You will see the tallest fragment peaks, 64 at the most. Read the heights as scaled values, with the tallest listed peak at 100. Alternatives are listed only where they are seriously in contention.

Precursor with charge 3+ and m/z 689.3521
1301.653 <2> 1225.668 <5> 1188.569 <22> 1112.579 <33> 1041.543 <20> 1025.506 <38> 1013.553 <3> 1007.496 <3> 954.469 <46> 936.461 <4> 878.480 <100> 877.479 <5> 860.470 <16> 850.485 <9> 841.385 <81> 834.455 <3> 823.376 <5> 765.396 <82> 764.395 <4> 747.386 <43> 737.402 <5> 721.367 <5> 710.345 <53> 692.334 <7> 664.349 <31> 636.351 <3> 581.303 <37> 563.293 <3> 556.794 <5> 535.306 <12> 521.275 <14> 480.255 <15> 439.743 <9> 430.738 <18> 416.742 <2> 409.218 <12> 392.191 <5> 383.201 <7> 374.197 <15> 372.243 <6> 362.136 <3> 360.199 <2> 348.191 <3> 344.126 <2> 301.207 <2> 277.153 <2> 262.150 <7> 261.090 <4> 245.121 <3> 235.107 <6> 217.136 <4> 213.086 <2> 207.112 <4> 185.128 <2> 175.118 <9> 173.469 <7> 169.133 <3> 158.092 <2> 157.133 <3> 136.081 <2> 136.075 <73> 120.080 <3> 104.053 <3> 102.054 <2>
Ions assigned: y1 +R (175.12) | y2 +S (262.15) | y3 +F (409.22) | y4 +A (480.26) | y5 +T (581.30) | y6 +E (710.35) | y7 +M (841.39) | y8 +L (954.47) | y9 +A (1025.51) | y10 +Y (1188.57) | y11 +L (1301.65) | b1 +[TMT6plex]-A (301.21) | b2 +A (372.24) | b3 +Y (535.31) | b4 +E (664.35) | b5 +T (765.40) | b6 +L (878.48) | b7 +Y (1041.54) | b8 +A (1112.58) | b9 +L (1225.67) | y1-NH3 (158.09) | y2-NH3 (245.12) | y3-NH3 (392.19) | y5-H2O (563.29) | y6-H2O (692.33) | y7-H2O (823.38) | y8-H2O (936.46) | y9-H2O (1007.50) | b5-H2O (747.39) | b6-H2O (860.47) | a4 (636.35) | a5 (737.40) | a6 (850.49) | a7 (1013.55) | int(AL-CO) (157.13) | int(AL) (185.13) | int(AY-CO) (207.11) | int(AY) (235.11) | int(ME) (261.09) | int(LY) (277.15) | int(MET-H2O) (344.13) | int(LYA) (348.19) | int(MET) (362.14) | imm. E (102.05) | imm. M (104.05) | imm. F (120.08) | imm. Y (136.08)
First choice: [TMT6plex]-AAYETLYALMETAFSR (0.99)
Molecular formula: C91[13C]4H145N20[15N]O28S | Error: -2.3 ppm | Intensity explained: 89% | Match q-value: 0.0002 | From protein: Putative TATA binding protein interacting protein (CTHT_0027780, G0S784) | Precursor neutral mass: 2065.034 Da

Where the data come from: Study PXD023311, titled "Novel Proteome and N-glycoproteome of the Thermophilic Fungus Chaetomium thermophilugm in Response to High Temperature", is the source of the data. The material is from Thermochaetoides thermophila. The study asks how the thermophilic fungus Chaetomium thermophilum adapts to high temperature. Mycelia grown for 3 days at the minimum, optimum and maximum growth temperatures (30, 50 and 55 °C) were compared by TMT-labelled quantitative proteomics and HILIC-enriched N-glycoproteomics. The protein sample was treated with trypsin for digestion. Run on Q Exactive Plus, fragmented with HCD.